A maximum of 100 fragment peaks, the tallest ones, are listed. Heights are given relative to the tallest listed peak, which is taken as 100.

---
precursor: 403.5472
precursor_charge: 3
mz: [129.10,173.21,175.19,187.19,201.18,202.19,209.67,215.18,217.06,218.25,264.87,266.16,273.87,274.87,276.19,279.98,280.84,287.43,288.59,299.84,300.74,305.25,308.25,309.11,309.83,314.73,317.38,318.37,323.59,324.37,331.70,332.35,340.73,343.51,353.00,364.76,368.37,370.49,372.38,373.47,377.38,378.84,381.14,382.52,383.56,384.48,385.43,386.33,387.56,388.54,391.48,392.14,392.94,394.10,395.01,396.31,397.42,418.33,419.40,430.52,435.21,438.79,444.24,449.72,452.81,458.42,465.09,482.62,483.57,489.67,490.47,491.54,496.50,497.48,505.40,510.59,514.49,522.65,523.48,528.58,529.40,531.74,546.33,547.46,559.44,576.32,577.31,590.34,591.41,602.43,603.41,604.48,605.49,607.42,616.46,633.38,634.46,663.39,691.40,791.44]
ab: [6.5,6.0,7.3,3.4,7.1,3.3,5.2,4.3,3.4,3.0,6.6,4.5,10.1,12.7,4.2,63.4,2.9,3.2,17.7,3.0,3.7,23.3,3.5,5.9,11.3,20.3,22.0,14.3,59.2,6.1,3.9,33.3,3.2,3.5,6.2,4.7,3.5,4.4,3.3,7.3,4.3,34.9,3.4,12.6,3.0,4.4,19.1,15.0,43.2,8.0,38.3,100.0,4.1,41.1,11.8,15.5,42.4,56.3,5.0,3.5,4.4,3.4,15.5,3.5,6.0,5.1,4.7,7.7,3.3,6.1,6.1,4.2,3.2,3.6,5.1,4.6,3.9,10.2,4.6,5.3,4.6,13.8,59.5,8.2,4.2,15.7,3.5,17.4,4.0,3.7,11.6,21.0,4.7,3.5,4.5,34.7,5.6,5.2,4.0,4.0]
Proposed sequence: FKDNASQLSAK, 0.99
Theoretical neutral mass: 1207.6197 Da
Cleavages seen: 5 of 10
Neutral mass: 1207.620 Da
Stretches of unproven order: F1-K2, D3-A5, S9-K11
Fragment ions:
* 273.87 = y5^2
* 276.19 = b2
* 288.59 = b5^2
* 305.25 = y3
* 317.38 = y6^2
* 332.35 = b6^2
* 396.31 = b7^2
* 418.33 = y4
* 419.40 = y4 M+1
* 531.74 = b10^2 or y10^2
* 546.33 = y5
* 547.46 = y5 M+1
* 576.32 = b5
* 577.31 = b5 M+1
* 633.38 = y6
* 634.46 = y6 M+1
* 663.39 = b6
* 791.44 = b7

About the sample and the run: Species in the dataset: Bathymodiolus thermophilus and Bathymodiolus azoricus. Sample details: material: gill tissue. Peptides were generated by digestion with trypsin. Fragments were measured at unit resolution, so match them within 0.5 m/z.